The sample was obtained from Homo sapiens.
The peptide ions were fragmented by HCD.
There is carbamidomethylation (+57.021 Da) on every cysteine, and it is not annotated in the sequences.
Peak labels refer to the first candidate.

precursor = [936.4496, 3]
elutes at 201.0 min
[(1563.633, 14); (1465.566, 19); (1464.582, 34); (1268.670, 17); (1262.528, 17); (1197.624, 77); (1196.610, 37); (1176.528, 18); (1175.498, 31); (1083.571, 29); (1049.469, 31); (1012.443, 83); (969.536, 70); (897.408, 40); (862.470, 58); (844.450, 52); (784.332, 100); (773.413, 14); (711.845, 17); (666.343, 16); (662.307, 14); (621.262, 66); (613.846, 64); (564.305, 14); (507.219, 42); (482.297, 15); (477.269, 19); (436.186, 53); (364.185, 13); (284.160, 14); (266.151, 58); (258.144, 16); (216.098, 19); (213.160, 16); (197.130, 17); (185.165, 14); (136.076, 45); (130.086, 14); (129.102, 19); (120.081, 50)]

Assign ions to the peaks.
436.186 y3 +CEK, 507.219 y4 +A, 621.262 y5 +N, 784.332 y6 +Y, 897.408 y7 +I, 1012.443 y8 +D, 1175.498 y9 +Y, 1262.528 y10 +S, 1464.582 y12 +SD, 1563.633 y13 +V, 213.160 b2 +IV, 862.470 b8, 129.102 y1-18, 130.086 y1-17, 258.144 y2-18, 844.450 b8-18, 185.165 a2, 266.151 SVP-18 internal, 284.160 SVP internal, 482.297 PVSVV internal, 120.081 F immonium, 136.076 Y immonium

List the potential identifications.
IVTQFSSVPVSVVSDSYDIYNACEK
Confidence in the match: 90%
Alternative assignments: nothing close